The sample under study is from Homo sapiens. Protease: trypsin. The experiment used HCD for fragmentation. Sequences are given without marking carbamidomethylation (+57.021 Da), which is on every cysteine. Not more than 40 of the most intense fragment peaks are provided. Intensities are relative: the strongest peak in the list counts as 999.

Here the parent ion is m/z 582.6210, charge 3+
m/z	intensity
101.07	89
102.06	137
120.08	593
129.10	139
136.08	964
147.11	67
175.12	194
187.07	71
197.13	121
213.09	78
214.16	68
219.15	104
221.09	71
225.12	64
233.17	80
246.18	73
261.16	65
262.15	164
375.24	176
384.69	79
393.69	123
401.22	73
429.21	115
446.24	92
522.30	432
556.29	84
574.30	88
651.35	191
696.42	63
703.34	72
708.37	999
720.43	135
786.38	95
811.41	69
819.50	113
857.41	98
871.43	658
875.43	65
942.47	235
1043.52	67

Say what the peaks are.
175.12 y1 +R, 262.15 y2 +S, 375.24 y3 +L, 522.30 y4 +F, 651.35 y5 +E, 708.37 y6 +G, 871.43 y7 +Y, 942.47 y8 +A, 1043.52 y9 +T, 446.24 b4, 574.30 b5 +Q, 703.34 b6 +E, 875.43 b8 +TA, 225.12 b2-NH3, 429.21 b4-NH3, 556.29 b5-H2O, 786.38 b7-H2O, 857.41 b8-H2O, 101.07 a1, 214.16 a2, 187.07 GE internal, 221.09 YG internal, 233.17 FL-CO internal, 261.16 FL internal, 102.06 E immonium, 120.08 F immonium, 136.08 Y immonium

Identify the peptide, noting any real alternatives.
QLGFQETAYGEFLSR, confident